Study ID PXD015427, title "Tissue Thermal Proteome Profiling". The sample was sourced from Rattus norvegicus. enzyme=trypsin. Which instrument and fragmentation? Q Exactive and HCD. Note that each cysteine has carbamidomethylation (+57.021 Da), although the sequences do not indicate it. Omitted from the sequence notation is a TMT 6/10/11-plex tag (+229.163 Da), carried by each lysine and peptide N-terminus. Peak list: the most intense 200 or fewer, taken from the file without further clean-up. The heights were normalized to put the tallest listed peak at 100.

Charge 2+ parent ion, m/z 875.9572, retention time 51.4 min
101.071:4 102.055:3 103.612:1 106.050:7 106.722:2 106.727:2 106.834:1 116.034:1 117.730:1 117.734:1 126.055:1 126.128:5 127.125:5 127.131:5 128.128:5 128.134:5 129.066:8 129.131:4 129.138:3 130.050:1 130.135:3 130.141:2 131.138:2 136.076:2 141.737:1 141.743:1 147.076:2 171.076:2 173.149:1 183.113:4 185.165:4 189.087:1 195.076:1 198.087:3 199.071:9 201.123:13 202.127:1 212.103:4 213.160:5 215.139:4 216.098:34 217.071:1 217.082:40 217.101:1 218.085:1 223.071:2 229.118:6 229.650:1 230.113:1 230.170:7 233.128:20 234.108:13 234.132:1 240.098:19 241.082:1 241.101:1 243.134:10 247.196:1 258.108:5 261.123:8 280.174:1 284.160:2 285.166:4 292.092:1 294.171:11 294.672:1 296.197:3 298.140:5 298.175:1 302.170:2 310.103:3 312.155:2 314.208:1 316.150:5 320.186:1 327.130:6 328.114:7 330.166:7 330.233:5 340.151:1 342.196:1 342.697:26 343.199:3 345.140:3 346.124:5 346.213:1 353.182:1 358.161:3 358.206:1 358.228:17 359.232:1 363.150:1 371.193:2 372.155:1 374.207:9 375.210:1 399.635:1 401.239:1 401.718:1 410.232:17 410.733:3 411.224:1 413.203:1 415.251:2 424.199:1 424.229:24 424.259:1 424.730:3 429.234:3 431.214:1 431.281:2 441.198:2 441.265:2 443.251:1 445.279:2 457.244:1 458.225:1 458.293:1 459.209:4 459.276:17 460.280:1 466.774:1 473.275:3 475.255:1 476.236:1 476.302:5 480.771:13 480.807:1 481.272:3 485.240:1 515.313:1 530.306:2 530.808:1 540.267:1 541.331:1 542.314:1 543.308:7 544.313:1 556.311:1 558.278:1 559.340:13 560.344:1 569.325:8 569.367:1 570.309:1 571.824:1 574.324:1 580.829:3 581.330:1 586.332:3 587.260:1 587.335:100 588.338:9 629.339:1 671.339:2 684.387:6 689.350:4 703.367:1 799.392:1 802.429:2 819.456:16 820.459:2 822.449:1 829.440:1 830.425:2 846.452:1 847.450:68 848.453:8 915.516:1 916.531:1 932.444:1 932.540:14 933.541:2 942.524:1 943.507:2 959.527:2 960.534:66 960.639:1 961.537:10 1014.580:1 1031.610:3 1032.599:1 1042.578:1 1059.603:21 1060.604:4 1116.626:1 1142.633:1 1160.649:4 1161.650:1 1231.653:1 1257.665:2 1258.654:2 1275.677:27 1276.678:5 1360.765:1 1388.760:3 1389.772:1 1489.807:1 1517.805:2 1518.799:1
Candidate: QTQPYLVTDLEQS (0.99)
Modified residues: only the fixed ones
Elemental formula: C74[13C]4H124N17[15N]O27
Calculated monoisotopic mass: 1749.8988 Da
Error: +0.6 ppm
Explained intensity: 76%
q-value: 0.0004
Source protein: Apoptosis-associated speck-like protein containing a CARD (Pycard, Q8CHK8)
Species: Rattus norvegicus
Neutral mass: 1749.900 Da
Stretches of unproven order: none
Marked peaks: 106.050 -> y1 | 234.108 -> y2 | 363.150 -> y3 | 476.236 -> y4 | 358.228 -> b1 | 459.276 -> b2 | 587.335 -> b3 | 684.387 -> b4 | 847.450 -> b5 | 960.534 -> b6 | 1059.603 -> b7 | 1160.649 -> b8 | 1275.677 -> b9 | 1388.760 -> b10 | 1517.805 -> b11 | 216.098 -> y2-H2O | 217.082 -> y2-NH3 | 345.140 -> y3-H2O | 346.124 -> y3-NH3 | 458.225 -> y4-H2O | 459.209 -> y4-NH3 | 441.265 -> b2-H2O | 569.325 -> b3-H2O | 570.309 -> b3-NH3 | 829.440 -> b5-H2O | 830.425 -> b5-NH3 | 942.524 -> b6-H2O | 943.507 -> b6-NH3 | 1042.578 -> b7-NH3 | 1142.633 -> b8-H2O | 1257.665 -> b9-H2O | 1258.654 -> b9-NH3 | 330.233 -> a1 | 431.281 -> a2 | 559.340 -> a3 | 819.456 -> a5 | 932.540 -> a6 | 1031.610 -> a7 | 1360.765 -> a10 | 1489.807 -> a11 | 183.113 -> int. VT-H2O | 185.165 -> int. LV-CO | 201.123 -> int. VT | 212.103 -> int. TQ-H2O | 213.160 -> int. LV | 215.139 -> int. LE-CO | 229.118 -> int. DL | 230.113 -> int. TQ | 233.128 -> int. PY-CO | 240.098 -> int. EQ-H2O | 243.134 -> int. LE | 258.108 -> int. EQ | 261.123 -> int. PY | 296.197 -> int. LVT-H2O | 298.140 -> int. VTD-H2O | 312.155 -> int. TDL-H2O | 314.208 -> int. LVT | 316.150 -> int. VTD | 330.166 -> int. TDL | 340.151 -> int. DLE-H2O | 353.182 -> int. LEQ-H2O | 358.161 -> int. DLE | 371.193 -> int. LEQ | 374.207 -> int. PYL | 429.234 -> int. LVTD | 473.275 -> int. PYLV | 574.324 -> int. PYLVT | 689.350 -> int. PYLVTD | 101.071 -> imm(Q) | 102.055 -> imm(E) | 136.076 -> imm(Y) | 230.170 -> tag ion | 126.128 -> reporter ion | 127.125 -> reporter ion | 127.131 -> reporter ion | 128.128 -> reporter ion | 128.134 -> reporter ion | 129.131 -> reporter ion | 129.138 -> reporter ion | 130.135 -> reporter ion | 130.141 -> reporter ion | 131.138 -> reporter ion | 202.127 -> int. VT M+1 | 217.101 -> y2-H2O M+1 | 218.085 -> y2-NH3 M+1 | 234.132 -> int. PY-CO M+1 | 241.101 -> int. EQ-H2O M+1 | 359.232 -> b1 M+1 | 375.210 -> int. PYL M+1 | 460.280 -> b2 M+1 | 560.344 -> a3 M+1 | 588.338 -> b3 M+1 | 820.459 -> a5 M+1 | 848.453 -> b5 M+1 | 933.541 -> a6 M+1 | 961.537 -> b6 M+1 | 1060.604 -> b7 M+1 | 1161.650 -> b8 M+1 | 1276.678 -> b9 M+1 | 1389.772 -> b10 M+1 | 1518.799 -> b11 M+1